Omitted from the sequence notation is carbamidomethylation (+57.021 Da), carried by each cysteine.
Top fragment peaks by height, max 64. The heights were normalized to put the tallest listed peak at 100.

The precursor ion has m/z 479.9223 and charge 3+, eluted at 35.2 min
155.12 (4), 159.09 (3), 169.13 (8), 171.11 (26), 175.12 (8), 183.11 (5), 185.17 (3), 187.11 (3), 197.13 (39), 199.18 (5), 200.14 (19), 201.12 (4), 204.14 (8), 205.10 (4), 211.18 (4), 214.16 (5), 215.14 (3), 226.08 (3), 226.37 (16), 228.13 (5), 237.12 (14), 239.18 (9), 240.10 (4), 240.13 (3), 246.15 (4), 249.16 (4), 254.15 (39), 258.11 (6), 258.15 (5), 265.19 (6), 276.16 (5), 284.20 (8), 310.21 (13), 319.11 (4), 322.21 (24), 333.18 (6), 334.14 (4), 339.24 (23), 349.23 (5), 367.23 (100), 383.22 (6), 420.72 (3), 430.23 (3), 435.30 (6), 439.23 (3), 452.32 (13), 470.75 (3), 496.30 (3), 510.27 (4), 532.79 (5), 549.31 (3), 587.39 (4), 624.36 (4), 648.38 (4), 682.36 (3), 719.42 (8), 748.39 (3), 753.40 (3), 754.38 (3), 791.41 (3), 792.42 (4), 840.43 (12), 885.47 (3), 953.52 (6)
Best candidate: NLEQISEQIHAR (prob. 0.90)
Elemental formula: C60H100N20O21; Intensity explained: 13%; Bonds covered: 9 of 11; Species: Homo sapiens; Precursor neutral mass: 1436.745 Da; Stretches of unproven order: N1-L2, E3-Q4
Ion assignments: 175.12 = y1; 246.15 = y2; 383.22 = y3; 496.30 = y4; 624.36 = y5; 753.40 = y6; 840.43 = y7; 420.72 = y7^2+; 953.52 = y8; 228.13 = b2; 200.14 = a2

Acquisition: The sample under study is from Homo sapiens. Sample conditions: strain: MCF7; material: cells; extract: pan-14-3-3 immunoprecipitation. The protease here was trypsin. Instrument = Orbitrap Exploris 480; fragmentation = HCD.